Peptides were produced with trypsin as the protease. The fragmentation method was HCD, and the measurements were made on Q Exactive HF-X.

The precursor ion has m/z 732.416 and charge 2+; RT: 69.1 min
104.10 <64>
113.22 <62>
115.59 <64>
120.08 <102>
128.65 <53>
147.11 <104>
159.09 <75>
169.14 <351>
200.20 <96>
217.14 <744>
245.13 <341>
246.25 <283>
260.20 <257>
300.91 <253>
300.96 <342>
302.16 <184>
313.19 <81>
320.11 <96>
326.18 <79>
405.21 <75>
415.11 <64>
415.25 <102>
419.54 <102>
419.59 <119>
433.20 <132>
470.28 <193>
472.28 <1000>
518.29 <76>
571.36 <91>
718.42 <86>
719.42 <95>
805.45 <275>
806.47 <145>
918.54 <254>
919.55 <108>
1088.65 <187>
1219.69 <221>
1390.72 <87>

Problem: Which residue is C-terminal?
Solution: Lysine [K].

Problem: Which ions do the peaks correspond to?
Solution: 147.11 = y1; 260.20 = y2; 472.28 = y4; 571.36 = y5; 718.42 = y6; 805.45 = y7; 918.54 = y8; 1088.65 = y10; 1219.69 = y11; 245.13 = b2; 433.20 = b4; 217.14 = a2; 302.16 = MGL internal; 320.11 = MMG internal; 326.18 = PDL internal; 120.08 = imm(F)

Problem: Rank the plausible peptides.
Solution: IMMGLLSFVPDLK (confidence 99%)

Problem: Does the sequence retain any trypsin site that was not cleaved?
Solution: None present.

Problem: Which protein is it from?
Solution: GNAT family N-acetyltransferase (RAK27_17445, A0AAW9JXU0, Carnobacterium maltaromaticum), residues 12 to 24.

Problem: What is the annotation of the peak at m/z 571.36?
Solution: The signal at m/z 571.36 corresponds to y5, namely the last 5 residues (VPDLK), charge 1+.